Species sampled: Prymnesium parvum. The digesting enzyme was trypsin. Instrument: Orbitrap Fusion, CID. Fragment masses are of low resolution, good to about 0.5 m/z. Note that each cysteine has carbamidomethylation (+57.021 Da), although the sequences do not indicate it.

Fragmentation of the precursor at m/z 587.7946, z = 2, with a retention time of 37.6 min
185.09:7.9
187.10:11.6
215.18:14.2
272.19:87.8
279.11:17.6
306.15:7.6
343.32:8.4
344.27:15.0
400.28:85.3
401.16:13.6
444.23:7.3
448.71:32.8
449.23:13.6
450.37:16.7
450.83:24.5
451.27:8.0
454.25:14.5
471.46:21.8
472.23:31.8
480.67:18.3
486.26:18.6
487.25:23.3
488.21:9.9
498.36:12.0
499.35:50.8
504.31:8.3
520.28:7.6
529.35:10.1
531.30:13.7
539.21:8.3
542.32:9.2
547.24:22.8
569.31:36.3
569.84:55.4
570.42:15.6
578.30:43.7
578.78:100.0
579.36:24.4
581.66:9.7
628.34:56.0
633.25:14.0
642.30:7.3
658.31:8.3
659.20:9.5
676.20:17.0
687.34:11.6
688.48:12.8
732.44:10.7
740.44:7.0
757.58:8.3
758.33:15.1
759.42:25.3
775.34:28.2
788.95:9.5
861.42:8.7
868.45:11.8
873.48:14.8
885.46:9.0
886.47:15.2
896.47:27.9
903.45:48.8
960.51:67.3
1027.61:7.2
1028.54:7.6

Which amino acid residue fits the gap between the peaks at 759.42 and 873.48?
Observed difference: 114.06. Matching residue: asparagine (N). Residue mass: 114.04.

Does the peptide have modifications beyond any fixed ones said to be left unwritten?
No, there is none to report.

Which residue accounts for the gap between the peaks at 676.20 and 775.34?
Measured gap 99.14 versus residue mass 99.07: a match to valine (V).

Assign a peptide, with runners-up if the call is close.
LTSNMEVQPR 0.99

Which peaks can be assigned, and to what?
p-H2O(2+) (578.78); y2 (272.19); y3 (400.28); y8 (960.51); y5 (628.34); y4 (499.35); b8 (903.45); b7 (775.34); y6 (759.42); b5 (547.24); b6 (676.20); b8-NH3 (886.47); b7-NH3 (758.33); y7 (873.48); b2 (215.18); y9(2+) (531.30); y3 M+1 (401.16); a2 (187.10); b5-H2O (529.35); b6-NH3 (659.20); b8-H2O (885.46); b6-H2O (658.31)